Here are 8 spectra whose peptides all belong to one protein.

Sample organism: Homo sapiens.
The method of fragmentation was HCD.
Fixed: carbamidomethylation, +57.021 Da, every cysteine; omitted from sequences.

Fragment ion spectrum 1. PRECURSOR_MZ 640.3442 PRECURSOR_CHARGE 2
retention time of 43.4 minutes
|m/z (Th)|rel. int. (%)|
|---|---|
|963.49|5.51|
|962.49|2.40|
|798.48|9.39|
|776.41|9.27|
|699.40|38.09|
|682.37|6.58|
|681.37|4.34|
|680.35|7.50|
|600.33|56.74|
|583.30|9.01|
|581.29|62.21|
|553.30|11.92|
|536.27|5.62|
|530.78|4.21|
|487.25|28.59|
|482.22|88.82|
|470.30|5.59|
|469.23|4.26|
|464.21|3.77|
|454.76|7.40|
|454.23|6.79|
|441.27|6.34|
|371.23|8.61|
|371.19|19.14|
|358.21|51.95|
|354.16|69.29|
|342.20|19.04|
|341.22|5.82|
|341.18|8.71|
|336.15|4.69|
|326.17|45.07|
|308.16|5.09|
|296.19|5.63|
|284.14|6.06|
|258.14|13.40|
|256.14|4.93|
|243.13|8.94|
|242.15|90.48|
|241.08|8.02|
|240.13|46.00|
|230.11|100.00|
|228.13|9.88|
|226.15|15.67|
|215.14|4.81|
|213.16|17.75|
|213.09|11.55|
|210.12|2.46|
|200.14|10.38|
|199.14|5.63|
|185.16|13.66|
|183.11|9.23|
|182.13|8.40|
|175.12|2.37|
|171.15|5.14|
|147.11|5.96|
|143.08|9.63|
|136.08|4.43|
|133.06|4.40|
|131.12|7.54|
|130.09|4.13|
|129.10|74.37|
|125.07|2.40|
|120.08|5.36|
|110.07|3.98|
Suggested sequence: [Gln->pyro-Glu]-QEIQVVLEKPN [99%]
Matched peaks:
230.11  y2
242.15  int IQ
482.22  b4
354.16  b3
581.29  b5
600.33  y5
358.21  y3
240.13  int EK-H2O
326.17  a3
699.40  y6
487.25  y4
371.19  int EIQ
342.20  int VLE
213.16  int VL
226.15  int KP
185.16  int VL-CO
258.14  int EK
553.30  a5
213.09  a2
200.14  int QV-CO
228.13  int QV
798.48  y7
776.41  b7-NH3
583.30  y5-NH3
341.18  y3-NH3
241.08  b2
680.35  b6
454.76  y8-H2O²⁺
454.23  a4
682.37  y6-NH3
441.27  int VVLE
341.22  int IQV
199.14  int VV
470.30  int VLEK
171.15  int VV-CO
336.15  b3-H2O
133.06  y1
469.23  y4-H2O
464.21  b4-H2O

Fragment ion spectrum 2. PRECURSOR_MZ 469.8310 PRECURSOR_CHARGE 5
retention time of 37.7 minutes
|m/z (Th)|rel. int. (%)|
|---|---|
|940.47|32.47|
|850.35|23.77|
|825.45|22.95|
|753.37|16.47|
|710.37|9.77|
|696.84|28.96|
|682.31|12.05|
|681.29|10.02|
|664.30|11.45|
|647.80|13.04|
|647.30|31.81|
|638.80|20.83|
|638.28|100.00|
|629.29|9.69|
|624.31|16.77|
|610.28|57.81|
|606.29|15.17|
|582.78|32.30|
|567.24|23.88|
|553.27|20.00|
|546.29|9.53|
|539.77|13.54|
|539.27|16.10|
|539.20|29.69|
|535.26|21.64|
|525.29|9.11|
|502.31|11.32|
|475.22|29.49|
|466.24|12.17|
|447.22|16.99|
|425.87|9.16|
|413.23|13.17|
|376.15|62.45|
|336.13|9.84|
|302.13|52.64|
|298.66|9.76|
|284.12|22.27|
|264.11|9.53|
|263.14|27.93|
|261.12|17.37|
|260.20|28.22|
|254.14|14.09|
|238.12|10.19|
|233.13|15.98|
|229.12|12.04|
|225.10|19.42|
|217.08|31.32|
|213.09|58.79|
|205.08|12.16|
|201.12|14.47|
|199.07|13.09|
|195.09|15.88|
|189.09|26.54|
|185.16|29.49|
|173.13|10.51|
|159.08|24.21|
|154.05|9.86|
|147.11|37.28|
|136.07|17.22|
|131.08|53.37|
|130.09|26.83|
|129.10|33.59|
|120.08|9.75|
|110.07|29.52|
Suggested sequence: SAGHSLASELVESHDGHEEIIK [99%]
Matched peaks:
131.08  a2
147.11  y1
129.10  y1-H2O
940.47  y8
582.78  y10²⁺
647.30  y11²⁺
110.07  imm H
696.84  y12²⁺
260.20  y2
130.09  y1-NH3
159.08  b2
825.45  y7
535.26  b6-H2O
638.80  y11-NH3²⁺
553.27  b6
624.31  b7
753.37  y13²⁺
539.27  y9²⁺
606.29  b7-H2O
413.23  y7²⁺

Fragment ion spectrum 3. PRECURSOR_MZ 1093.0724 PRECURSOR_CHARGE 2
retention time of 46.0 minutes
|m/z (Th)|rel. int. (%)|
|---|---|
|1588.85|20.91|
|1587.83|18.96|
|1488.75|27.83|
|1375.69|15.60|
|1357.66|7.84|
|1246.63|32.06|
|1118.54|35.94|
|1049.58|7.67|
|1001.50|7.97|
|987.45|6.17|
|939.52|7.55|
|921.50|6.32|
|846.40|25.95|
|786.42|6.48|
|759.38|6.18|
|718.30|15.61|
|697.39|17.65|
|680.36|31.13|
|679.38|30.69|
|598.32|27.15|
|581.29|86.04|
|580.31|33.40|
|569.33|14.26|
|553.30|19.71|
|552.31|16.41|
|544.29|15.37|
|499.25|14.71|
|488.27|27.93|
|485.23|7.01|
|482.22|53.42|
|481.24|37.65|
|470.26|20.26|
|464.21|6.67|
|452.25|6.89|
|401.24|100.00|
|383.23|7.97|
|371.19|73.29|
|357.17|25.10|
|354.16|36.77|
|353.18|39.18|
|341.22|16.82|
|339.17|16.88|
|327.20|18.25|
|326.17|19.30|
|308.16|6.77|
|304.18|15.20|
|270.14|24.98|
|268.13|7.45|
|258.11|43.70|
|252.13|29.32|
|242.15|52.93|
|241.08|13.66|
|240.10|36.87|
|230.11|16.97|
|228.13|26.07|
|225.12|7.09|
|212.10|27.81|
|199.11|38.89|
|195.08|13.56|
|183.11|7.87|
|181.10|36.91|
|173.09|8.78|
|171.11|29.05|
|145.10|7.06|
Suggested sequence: QEIQVVLEKPNGFSQSPTAL [99%]
Matched peaks:
401.24  y4
581.29  b5-NH3
371.19  b3
482.22  b4-NH3
242.15  int IQ
258.11  b2
353.18  b3-H2O
199.11  int PT
481.24  b4-H2O
181.10  int PT-H2O
240.10  b2-H2O
354.16  b3-NH3
1118.54  y11
580.31  b5-H2O
1246.63  y12
680.36  b6-NH3
679.38  b6-H2O
252.13  int PTA-H2O
171.11  int PT-CO
488.27  y5
1488.75  y14
212.10  int PN
598.32  b5
228.13  int QV
357.17  int SPTA
270.14  int PTA
470.26  y5-H2O
1587.83  y15
327.20  int QVV
697.39  b6
230.11  a2
341.22  int IQV
1375.69  y13
304.18  y3
499.25  b4
241.08  b2-NH3
173.09  int TA
383.23  y4-H2O
1357.66  y13-H2O
1049.58  b9-H2O
939.52  b8
145.10  int TA-CO
921.50  b8-H2O

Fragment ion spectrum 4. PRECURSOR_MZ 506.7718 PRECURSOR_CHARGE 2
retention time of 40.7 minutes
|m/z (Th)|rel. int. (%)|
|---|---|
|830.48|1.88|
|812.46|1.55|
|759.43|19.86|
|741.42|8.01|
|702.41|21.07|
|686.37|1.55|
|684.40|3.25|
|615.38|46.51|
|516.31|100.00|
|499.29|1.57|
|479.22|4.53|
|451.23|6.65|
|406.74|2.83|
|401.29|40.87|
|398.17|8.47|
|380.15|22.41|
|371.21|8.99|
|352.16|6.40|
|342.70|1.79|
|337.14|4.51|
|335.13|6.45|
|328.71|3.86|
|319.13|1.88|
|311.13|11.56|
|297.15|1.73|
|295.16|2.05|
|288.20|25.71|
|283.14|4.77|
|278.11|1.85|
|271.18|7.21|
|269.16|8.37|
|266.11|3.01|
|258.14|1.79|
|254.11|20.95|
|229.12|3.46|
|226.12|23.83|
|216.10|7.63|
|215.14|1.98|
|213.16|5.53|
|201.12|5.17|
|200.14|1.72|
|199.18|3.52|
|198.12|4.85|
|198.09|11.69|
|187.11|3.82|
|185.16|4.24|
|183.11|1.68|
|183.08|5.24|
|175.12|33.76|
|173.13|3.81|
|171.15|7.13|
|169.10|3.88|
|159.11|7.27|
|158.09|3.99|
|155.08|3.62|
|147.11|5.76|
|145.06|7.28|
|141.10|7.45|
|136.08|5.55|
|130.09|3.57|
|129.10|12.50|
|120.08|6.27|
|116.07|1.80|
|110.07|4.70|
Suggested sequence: [Gln->pyro-Glu]-QAAGSVDILR [99%]
Matched peaks:
516.31  y4
615.38  y5
401.29  y3
175.12  y1
288.20  y2
226.12  a3
380.15  b5-H2O
702.41  y6
254.11  b3
759.43  y7
198.09  int AGS-H2O
311.13  b4
371.21  y7-H2O²⁺
398.17  b5
741.42  y7-H2O
216.10  int AGS
145.06  int GS
159.11  int SV-CO
271.18  y2-NH3
183.08  b2
201.12  int DI-CO
283.14  a4
479.22  b6-H2O
158.09  y1-NH3
169.10  int SV-H2O
187.11  int SV
155.08  a2
229.12  int DI
684.40  y6-H2O
406.74  y8-H2O²⁺
342.70  y6-H2O²⁺
499.29  y4-NH3
812.46  y8-H2O

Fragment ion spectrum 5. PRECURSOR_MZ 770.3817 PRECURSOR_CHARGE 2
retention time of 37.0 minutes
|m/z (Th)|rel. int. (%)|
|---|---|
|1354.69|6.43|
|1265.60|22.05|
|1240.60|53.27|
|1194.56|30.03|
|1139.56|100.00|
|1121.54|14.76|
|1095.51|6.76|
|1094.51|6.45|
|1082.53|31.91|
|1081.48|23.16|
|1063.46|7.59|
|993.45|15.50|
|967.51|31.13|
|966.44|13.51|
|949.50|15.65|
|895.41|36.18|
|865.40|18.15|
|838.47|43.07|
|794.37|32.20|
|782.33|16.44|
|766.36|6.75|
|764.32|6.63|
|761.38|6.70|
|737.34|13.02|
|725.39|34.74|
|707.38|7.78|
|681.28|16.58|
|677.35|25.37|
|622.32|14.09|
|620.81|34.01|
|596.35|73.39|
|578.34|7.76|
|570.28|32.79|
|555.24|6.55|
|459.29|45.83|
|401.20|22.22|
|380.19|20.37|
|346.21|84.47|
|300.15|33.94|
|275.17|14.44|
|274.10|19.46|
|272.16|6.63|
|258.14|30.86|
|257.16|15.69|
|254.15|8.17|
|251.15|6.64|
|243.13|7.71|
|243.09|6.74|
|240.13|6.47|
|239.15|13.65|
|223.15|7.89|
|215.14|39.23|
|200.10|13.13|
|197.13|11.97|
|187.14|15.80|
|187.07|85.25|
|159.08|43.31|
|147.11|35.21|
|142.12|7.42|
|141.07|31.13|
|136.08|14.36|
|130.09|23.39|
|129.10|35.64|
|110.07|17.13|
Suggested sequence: GELTGDELEHIAQK [99%]
Matched peaks:
1139.56  y10
187.07  b2
346.21  y3
596.35  y5
1240.60  y11
459.29  y4
159.08  a2
838.47  y7
215.14  int LT
129.10  y1-H2O
147.11  y1
725.39  y6
620.81  y11²⁺
300.15  b3
570.28  y10²⁺
1082.53  y9
967.51  y8
258.14  y2-NH3
1194.56  b11
677.35  y12²⁺
130.09  y1-NH3
1081.48  b10
401.20  b4
1265.60  b12
380.19  int LEH
274.10  int TGD
110.07  imm H
187.14  int LT-CO
257.16  y2-H2O
949.50  y8-H2O
1121.54  y10-H2O
275.17  y2
200.10  int AQ
197.13  int LT-H2O
223.15  int HI-CO
707.38  y6-H2O
243.13  int EL
1063.46  b10-H2O
761.38  precursor-H2O²⁺
251.15  int HI
272.16  a3
555.24  b6-H2O

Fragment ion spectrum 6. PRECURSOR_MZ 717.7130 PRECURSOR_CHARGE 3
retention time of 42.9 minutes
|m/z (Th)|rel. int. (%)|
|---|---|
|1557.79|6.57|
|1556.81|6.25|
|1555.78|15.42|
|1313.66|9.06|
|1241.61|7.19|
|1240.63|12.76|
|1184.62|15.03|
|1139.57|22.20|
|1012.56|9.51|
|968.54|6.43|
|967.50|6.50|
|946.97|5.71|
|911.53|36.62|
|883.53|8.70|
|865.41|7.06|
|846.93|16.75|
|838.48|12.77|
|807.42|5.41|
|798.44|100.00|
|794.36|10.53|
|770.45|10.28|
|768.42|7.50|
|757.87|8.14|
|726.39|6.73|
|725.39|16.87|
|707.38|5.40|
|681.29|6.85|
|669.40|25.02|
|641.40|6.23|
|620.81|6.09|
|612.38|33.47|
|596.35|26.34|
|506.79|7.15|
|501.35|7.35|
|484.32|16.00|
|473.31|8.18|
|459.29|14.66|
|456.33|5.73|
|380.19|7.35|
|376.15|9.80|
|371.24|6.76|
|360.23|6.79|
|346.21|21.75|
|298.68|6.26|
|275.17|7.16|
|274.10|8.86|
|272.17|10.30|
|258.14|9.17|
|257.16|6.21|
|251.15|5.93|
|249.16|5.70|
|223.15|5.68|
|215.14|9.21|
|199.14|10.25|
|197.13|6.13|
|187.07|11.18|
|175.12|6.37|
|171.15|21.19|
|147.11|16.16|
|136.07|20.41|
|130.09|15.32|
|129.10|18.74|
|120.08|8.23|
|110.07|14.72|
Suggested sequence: RLTLQGELTGDELEHIAQK [99%]
Matched peaks:
798.44  b7
911.53  b8
612.38  b5
596.35  y5
669.40  b6
1139.57  y10
346.21  y3
129.10  y1-H2O
725.39  y6
846.93  b15²⁺
147.11  y1
484.32  b4
1555.78  b14
130.09  y1-NH3
1184.62  b11
110.07  imm H
459.29  y4
838.48  y7
1240.63  y11
187.07  int GE
770.45  a7
1012.56  b9
215.14  int LT
258.14  y2-NH3
1313.66  b12
274.10  int TGD
883.53  a8
380.19  int LEH
275.17  y2
506.79  b9²⁺
371.24  b3
967.50  y8
298.68  y5²⁺
257.16  y2-H2O
197.13  int LT-H2O
620.81  y11²⁺
251.15  int HI
456.33  a4
223.15  int HI-CO
707.38  y6-H2O

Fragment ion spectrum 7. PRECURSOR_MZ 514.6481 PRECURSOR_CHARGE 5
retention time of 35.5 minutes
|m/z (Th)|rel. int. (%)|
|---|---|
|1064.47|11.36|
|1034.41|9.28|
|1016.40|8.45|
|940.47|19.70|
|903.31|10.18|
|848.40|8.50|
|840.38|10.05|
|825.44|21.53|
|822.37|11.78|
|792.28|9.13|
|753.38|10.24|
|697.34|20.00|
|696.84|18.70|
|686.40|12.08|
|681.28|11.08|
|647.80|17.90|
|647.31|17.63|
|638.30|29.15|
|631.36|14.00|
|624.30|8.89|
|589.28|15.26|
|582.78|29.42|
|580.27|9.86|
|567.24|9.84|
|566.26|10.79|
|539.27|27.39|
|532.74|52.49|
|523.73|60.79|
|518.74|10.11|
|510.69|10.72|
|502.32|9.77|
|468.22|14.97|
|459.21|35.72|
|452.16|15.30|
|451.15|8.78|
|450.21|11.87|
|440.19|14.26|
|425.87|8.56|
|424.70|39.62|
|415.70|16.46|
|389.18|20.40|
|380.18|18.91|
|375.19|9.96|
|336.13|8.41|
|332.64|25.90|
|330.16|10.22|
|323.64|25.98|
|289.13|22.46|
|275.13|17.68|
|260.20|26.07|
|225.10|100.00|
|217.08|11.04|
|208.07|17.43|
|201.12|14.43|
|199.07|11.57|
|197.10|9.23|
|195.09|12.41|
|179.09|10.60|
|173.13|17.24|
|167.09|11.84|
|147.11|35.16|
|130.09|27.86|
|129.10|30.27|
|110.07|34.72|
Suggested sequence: SHSAGHSLASELVESHDGHEEIIK [99%]
Matched peaks:
225.10  b2
523.73  b11-H2O²⁺
532.74  b11²⁺
424.70  b9²⁺
459.21  b10-H2O²⁺
147.11  y1
110.07  imm H
129.10  y1-H2O
582.78  y10²⁺
638.30  y11-H2O²⁺
130.09  y1-NH3
539.27  y9²⁺
260.20  y2
323.64  b7-H2O²⁺
332.64  b7²⁺
289.13  b6²⁺
825.44  y7
389.18  b8²⁺
697.34  y12²⁺ iso1
940.47  y8
380.18  b8-H2O²⁺
696.84  y12²⁺
647.80  y11²⁺ iso1
647.31  y11²⁺
173.13  int SL-CO
415.70  b9-H2O²⁺
589.28  b12²⁺
468.22  b10²⁺
201.12  int SL
440.19  b5
631.36  y5
195.09  int GH
167.09  int GH-CO
199.07  int SE-H2O
1064.47  b11
217.08  int SE
753.38  y13²⁺
330.16  int SEL
580.27  b12-H2O²⁺
502.32  y4
197.10  a2
848.40  b9

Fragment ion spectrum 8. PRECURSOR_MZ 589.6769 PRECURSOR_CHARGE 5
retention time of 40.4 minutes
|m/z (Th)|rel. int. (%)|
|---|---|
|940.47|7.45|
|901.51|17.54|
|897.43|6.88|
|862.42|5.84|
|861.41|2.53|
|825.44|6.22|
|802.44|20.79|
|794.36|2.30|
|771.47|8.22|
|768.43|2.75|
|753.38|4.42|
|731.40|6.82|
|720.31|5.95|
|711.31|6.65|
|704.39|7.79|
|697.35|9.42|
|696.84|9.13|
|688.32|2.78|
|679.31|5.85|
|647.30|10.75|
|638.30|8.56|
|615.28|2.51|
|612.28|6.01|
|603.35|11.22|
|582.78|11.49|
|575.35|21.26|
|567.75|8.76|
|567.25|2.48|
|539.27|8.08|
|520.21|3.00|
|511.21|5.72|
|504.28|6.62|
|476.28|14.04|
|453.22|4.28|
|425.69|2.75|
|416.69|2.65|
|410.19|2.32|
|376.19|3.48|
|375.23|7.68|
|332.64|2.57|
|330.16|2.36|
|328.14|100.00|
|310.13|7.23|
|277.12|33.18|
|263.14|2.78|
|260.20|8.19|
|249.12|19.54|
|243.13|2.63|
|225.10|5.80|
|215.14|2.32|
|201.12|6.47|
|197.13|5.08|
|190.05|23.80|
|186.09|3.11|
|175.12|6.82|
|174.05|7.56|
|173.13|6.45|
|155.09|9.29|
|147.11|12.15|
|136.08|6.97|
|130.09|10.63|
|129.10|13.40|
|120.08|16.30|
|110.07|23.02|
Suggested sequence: [Acetyl]-M[Oxidation]VSSHSAGHSLASELVESHDGHEEIIK [99%]
Matched peaks:
190.05  b1
110.07  imm H
129.10  y1-H2O
147.11  y1
582.78  y10²⁺
647.30  y11²⁺
130.09  y1-NH3
696.84  y12²⁺
567.75  b11-H2O²⁺
638.30  y11-H2O²⁺
260.20  y2
539.27  y9²⁺
940.47  y8
711.31  b14-H2O²⁺
825.44  y7
612.28  b12²⁺
720.31  b14²⁺
511.21  b10-H2O²⁺
753.38  y13²⁺
520.21  b10²⁺
688.32  y12-NH3²⁺
768.43  y6
861.41  y15²⁺
330.16  int SEL

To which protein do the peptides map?
Tuftelin (TUFT1, Q9NNX1).

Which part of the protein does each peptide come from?
QAAGSVDILR (18-27), RLTLQGELTGDELEHIAQK (27-45), GELTGDELEHIAQK (32-45), MVSSHSAGHSLASELVESHDGHEEIIK (53-79), SHSAGHSLASELVESHDGHEEIIK (56-79), SAGHSLASELVESHDGHEEIIK (58-79), QEIQVVLEKPN (135-145), QEIQVVLEKPNGFSQSPTAL (135-154).

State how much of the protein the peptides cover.
Covered: 75 of 390 residues = 19%.